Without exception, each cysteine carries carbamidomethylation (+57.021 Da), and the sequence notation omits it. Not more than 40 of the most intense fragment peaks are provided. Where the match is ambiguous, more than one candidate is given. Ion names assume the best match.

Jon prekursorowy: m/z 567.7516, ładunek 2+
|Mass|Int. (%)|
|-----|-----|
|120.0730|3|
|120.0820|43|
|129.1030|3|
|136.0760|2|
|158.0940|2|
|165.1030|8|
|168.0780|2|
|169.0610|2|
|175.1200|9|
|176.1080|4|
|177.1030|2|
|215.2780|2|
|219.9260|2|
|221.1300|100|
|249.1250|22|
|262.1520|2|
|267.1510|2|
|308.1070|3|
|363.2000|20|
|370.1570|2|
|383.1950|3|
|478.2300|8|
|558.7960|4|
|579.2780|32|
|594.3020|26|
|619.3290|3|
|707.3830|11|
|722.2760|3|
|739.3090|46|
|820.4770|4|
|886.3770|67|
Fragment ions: y1 at 175.1200; y2 at 262.1520; y3 at 363.2000; y4 at 478.2300; y5 at 579.2780; y6 at 739.3090; y6²⁺ at 370.1570; y7 at 886.3770; b2 at 249.1250; y1-NH3 at 158.0940; y6-NH3 at 722.2760; a2 at 221.1300; internal-FC at 308.1070; Imm-F at 120.0820
Best candidate: TFFCTDTSR (high)
Modified residues: only the fixed ones
Monoisotopic mass: 1133.4812 Da
Backbone bonds with an ion: 7 of 8
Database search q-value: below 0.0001
Measured neutral mass: 1133.489 Da

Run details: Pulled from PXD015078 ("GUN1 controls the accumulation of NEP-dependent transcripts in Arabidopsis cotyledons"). This one is from Arabidopsis thaliana. Recorded for this sample: strain: Col-0; genotype: wild type; material: seedlings (cotyledons); treatment: lincomycin; time: 6 days after sowing; extract: soluble protein fraction. Proteolytic enzyme: trypsin. MS used: Q Exactive.